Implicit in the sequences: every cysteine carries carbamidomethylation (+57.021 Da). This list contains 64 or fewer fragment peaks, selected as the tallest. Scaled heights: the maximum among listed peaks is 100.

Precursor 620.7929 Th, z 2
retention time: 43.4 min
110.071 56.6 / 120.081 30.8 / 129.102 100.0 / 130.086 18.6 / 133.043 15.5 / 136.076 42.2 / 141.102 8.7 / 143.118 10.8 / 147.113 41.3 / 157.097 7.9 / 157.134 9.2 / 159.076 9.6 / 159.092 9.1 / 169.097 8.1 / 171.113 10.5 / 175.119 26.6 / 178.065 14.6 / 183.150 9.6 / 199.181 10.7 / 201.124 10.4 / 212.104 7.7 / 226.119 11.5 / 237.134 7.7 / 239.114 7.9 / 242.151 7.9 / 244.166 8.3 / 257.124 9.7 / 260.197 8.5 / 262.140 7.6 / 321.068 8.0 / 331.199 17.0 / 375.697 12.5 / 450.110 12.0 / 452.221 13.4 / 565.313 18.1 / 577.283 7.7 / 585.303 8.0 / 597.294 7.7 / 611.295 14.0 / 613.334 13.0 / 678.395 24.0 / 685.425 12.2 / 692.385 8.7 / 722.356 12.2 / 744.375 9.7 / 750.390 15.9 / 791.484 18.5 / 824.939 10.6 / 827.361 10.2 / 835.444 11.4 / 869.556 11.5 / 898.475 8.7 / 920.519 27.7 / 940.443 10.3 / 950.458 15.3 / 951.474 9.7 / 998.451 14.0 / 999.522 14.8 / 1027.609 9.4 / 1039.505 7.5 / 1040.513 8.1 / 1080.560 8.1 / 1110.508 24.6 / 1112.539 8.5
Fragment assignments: 175.119 is y1, 452.221 is y3, 565.313 is y4, 678.395 is y5, 791.484 is y6, 920.519 is y7, 1080.560 is y8, 321.068 is b2, 450.110 is b3, 133.043 is a1, 136.076 is immonium Y
Best hit: CCELLLYNR
Confidence: confident
Molecular formula: C52H85N15O16S2
Share of listed intensity explained: 22%
Bonds covered: 7 of 8
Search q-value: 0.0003
Protein match: SH3 and multiple ankyrin repeat domains protein 1 (Shank1, D3YZU1)
Position in protein: 296-304
Precursor neutral mass: 1239.571 Da
Order taken from the database: Y7-N8

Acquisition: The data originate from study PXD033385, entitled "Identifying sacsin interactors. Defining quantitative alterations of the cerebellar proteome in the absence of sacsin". Organisms in this study: Homo sapiens and Mus musculus. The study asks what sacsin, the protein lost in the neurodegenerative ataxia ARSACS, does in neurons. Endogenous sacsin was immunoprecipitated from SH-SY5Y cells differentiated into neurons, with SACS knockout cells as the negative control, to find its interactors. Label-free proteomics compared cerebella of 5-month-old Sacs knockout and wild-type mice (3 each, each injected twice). Conditions of this sample: strain: C57BL/6; material: cerebellum; genotype: wild type; extract: whole tissue lysate (8 M urea); method: Orbitrap Exploris 480. Peptides were produced with trypsin as the protease. Dissociation method: HCD.